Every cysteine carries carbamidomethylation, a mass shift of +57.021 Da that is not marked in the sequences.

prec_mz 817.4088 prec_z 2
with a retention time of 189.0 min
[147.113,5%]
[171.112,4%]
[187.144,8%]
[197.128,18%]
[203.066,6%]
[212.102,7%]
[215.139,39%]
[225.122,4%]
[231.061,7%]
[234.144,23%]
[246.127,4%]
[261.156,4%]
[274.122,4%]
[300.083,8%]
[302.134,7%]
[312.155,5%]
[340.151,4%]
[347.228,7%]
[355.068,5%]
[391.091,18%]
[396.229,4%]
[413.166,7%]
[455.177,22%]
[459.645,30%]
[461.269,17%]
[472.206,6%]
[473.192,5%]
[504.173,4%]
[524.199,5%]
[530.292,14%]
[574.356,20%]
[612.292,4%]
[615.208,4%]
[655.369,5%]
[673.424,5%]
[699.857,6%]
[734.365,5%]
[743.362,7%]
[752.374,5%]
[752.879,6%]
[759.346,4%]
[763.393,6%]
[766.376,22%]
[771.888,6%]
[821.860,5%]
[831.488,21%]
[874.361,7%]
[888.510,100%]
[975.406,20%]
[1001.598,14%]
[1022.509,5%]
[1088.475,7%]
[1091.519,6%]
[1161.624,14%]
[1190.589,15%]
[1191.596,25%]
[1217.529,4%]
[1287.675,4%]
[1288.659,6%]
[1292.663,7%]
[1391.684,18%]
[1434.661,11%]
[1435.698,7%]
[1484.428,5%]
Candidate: EIN(+0.98)DCIGGTVLNISK
Confidence: confident
Formula: C68H116N18O26S
Monoisotopic mass: 1632.8029 Da
Mass error: +0.1 ppm
Intensity explained: 53%
Source protein: Ribosomal L1 domain-containing protein 1 (RSL1D1, O76021)
Location: 193-207
Residues whose order the peaks leave open: N3-D4, G8-T9
Labelled peaks:
  147.113 y1
  234.144 y2
  347.228 y3
  461.269 y4
  574.356 y5
  673.424 y6
  831.488 y8
  888.510 y9
  1001.598 y10
  1161.624 y11
  1391.684 y13
  752.879 y14++
  473.192 b4
  225.122 b2-H2O
  340.151 b3-H2O
  455.177 b4-H2O
  615.208 b5-H2O
  215.139 a2
  171.112 internal-IG
  203.066 internal-N(+0.98)D-CO
  231.061 internal-N(+0.98)D
  246.127 internal-CI-CO
  274.122 internal-CI
  391.091 internal-N(+0.98)DC
  504.173 internal-IN(+0.98)DC

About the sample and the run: Species: Homo sapiens. Sample conditions: strain: U2OS; material: whole cell lysate; method: SILAC (light vs heavy arginine), Q Exactive Top10 DDA. The protein sample was treated with trypsin for digestion. For these spectra the fragmentation method was HCD.